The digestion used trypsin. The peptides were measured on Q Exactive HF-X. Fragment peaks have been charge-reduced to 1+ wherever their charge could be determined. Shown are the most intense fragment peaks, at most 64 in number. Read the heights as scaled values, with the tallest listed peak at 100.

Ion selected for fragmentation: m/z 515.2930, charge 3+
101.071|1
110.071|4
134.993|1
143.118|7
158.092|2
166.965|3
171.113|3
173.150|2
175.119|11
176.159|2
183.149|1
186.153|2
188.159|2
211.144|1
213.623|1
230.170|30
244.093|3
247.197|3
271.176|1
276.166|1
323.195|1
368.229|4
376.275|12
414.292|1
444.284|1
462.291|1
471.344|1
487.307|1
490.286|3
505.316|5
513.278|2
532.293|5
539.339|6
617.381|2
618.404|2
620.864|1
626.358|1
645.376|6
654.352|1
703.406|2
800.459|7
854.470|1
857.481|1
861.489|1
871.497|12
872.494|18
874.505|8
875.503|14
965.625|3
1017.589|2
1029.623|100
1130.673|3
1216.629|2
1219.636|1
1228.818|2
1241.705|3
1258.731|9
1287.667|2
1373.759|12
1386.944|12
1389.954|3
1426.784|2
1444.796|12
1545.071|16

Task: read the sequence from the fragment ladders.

The precursor at m/z 515.2930 with charge 3+ has a neutral mass of 1542.857 Da.

y ladder, read from the C-terminal end, beginning with water plus a proton (19.018):
y1 376.275: +357.257 = K(+229.16)
y2 505.316: +129.041 = E
y3 618.404: +113.088 = L/I
y5 861.489: +243.085 = a gap that may be D + Q, or E + N, or G + W (this step gives no order)
y6 1017.589: +156.100 = R
y7 1130.673: +113.084 = L/I
y8 1258.731: +128.058 = Q
y9 1373.759: +115.028 = D
y10 1444.796: +71.037 = A
Delta mass, final y ion to intact peptide (MH+): 99.07 = V

The steps fix VADQLR[243.085 Da]LEK[TMT6plex], where a mass stands for residues that they leave open. L stands for leucine or isoleucine, which have the same mass.

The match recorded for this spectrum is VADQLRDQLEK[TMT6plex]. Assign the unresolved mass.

DQ accounts for the 243.085 gap (calc. 243.086).
Total: 1542.857 Da calculated, 1542.857 Da from the precursor.

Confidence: 99%
Peak labels:
376.28 y1
505.32 y2
618.40 y3
861.49 y5
1017.59 y6
1130.67 y7
1258.73 y8
1373.76 y9
1444.80 y10
171.11 b2
487.31 y2-H2O
1241.71 y8-NH3
620.86 y8-H2O++
1426.78 y10-H2O
143.12 a2
101.07 Q immonium
230.17 cleaved tag